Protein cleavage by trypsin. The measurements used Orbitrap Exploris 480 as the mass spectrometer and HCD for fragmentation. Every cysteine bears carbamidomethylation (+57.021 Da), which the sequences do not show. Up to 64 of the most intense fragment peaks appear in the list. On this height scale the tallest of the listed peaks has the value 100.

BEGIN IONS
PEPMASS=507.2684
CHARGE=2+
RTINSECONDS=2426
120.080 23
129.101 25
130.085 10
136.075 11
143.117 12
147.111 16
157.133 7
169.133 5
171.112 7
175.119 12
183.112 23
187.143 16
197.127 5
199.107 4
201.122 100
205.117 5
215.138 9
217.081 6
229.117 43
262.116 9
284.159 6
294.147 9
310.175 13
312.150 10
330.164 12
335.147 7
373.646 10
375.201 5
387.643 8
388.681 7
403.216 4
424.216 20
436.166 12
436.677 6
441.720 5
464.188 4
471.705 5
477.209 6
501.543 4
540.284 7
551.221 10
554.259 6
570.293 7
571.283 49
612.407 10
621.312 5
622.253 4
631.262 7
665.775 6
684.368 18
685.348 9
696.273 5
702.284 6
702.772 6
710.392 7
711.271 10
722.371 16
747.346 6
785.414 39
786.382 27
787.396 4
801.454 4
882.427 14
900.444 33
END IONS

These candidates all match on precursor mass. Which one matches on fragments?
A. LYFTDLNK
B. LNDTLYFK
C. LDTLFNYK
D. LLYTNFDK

C: LDTLFNYK.

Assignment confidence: 0.99
Annotated peaks:
* 120.080 = imm. F
* 129.101 = y1-H2O+
* 130.085 = y1-NH3+
* 136.075 = imm. Y
* 147.111 = y1+
* 187.143 = int. TL-CO
* 197.127 = int. TL-H2O
* 201.122 = a2+
* 215.138 = int. TL
* 217.081 = int. DT
* 229.117 = b2+
* 262.116 = int. FN
* 310.175 = y2+
* 312.150 = b3-H2O+
* 330.164 = b3+
* 375.201 = int. LFN
* 424.216 = y3+
* 441.720 = y7-H2O++
* 554.259 = y4-NH3+
* 571.283 = y4+
* 684.368 = y5+
* 785.414 = y6+
* 882.427 = y7-H2O+
* 900.444 = y7+